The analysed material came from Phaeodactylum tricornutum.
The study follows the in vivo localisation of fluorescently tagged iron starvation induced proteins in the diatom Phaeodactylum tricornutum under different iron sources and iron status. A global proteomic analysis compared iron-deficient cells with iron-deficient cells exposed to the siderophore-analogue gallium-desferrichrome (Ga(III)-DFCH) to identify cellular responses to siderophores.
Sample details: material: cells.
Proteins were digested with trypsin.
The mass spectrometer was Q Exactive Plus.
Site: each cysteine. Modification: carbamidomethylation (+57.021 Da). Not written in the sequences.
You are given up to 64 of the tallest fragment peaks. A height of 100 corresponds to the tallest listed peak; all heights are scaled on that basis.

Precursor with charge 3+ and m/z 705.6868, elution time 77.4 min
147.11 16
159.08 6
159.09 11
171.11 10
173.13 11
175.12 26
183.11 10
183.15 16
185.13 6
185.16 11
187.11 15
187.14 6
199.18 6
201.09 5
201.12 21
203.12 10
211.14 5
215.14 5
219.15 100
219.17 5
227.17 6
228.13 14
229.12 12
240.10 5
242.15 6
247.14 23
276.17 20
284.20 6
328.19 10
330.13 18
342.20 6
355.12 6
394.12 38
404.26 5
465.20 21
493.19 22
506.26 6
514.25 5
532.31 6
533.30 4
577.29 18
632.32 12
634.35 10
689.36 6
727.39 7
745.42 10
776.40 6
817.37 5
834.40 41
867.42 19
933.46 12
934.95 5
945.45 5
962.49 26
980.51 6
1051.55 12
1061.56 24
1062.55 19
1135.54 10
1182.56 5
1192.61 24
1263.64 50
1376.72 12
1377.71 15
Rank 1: FVYDDVIAMVQEATETRK (confidence 0.99)
Elemental formula: C93H147N23O31S
Mass error: +1.5 ppm
Intensity explained: 55%
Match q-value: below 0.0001
Measured neutral mass: 2114.039 Da
Residues whose order the peaks leave open: F1-V2, Y3-V6, Q11-A13, T16-R17
Peaks accounted for:
  147.11 y1
  404.26 y3
  533.30 y4
  634.35 y5
  962.49 y8
  1061.56 y9
  1192.61 y10
  1263.64 y11
  632.32 y11++
  1376.72 y12
  934.95 y16++
  247.14 b2
  834.40 b7-H2O
  1135.54 b10-H2O
  219.15 a2
  185.13 internal IA
  201.09 internal EA
  228.13 internal VQ
  284.20 internal VIA
  328.19 internal DVI
  330.13 internal DDV
  394.12 internal YDD
  493.19 internal VYDD
  1377.71 y12 iso1